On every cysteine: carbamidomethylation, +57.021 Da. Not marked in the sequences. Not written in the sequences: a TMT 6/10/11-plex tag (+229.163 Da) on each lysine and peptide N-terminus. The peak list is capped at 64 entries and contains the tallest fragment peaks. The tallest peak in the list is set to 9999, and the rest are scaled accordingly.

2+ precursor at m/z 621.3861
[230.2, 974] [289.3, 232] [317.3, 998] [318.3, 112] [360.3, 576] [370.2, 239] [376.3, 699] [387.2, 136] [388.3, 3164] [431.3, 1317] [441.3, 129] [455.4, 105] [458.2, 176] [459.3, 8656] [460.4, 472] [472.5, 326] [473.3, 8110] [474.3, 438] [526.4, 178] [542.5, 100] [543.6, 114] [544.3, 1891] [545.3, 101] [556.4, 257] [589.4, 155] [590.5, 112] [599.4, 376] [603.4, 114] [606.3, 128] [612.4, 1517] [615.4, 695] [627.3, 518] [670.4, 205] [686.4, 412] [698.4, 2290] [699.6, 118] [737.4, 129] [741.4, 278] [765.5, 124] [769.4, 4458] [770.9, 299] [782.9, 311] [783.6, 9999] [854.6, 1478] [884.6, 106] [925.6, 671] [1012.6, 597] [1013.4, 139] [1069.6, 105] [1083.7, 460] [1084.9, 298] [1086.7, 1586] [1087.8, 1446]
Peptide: SAAPAAAPK, probability 0.99
Modified residues: only the fixed ones
Theoretical neutral mass: 1240.7545 Da
Precursor mass error: +2.5 ppm
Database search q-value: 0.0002
Protein's organism: Paratrimastix pyriformis
Neutral mass: 1240.758 Da
Order not shown by the fragments: none
Peak assignments:
[230.2, 974] [n/a] [289.3, 232] [a1] [317.3, 998] [b1] [318.3, 112] [n/a] [360.3, 576] [a2] [370.2, 239] [b2-H2O] [376.3, 699] [y1] [387.2, 136] [n/a] [388.3, 3164] [b2] [431.3, 1317] [a3] [441.3, 129] [n/a] [455.4, 105] [n/a] [458.2, 176] [n/a] [459.3, 8656] [b3] [460.4, 472] [b3 M+1] [472.5, 326] [n/a] [473.3, 8110] [y2] [474.3, 438] [y2 M+1] [526.4, 178] [n/a] [542.5, 100] [n/a] [543.6, 114] [n/a] [544.3, 1891] [y3] [545.3, 101] [y3 M+1] [556.4, 257] [b4] [589.4, 155] [n/a] [590.5, 112] [n/a] [599.4, 376] [a5] [603.4, 114] [n/a] [606.3, 128] [n/a] [612.4, 1517] [p-H2O++] [615.4, 695] [y4] [627.3, 518] [b5] [670.4, 205] [a6] [686.4, 412] [y5] [698.4, 2290] [b6] [699.6, 118] [b6 M+1] [737.4, 129] [n/a] [741.4, 278] [a7] [765.5, 124] [n/a] [769.4, 4458] [b7] [770.9, 299] [n/a] [782.9, 311] [n/a] [783.6, 9999] [y6] [854.6, 1478] [y7] [884.6, 106] [n/a] [925.6, 671] [y8] [1012.6, 597] [n/a] [1013.4, 139] [n/a] [1069.6, 105] [n/a] [1083.7, 460] [n/a] [1084.9, 298] [n/a] [1086.7, 1586] [n/a] [1087.8, 1446] [n/a]

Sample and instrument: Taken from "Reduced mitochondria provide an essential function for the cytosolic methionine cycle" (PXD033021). The sample originates from Paratrimastix pyriformis. Conditions of this sample: material: cells; tmt channels: differential centrifugation subcellular fractions (LOPIT). The digest was prepared with trypsin. Measured on Orbitrap Fusion (CID). Low-resolution MS/MS; allow 0.5 m/z on fragment masses.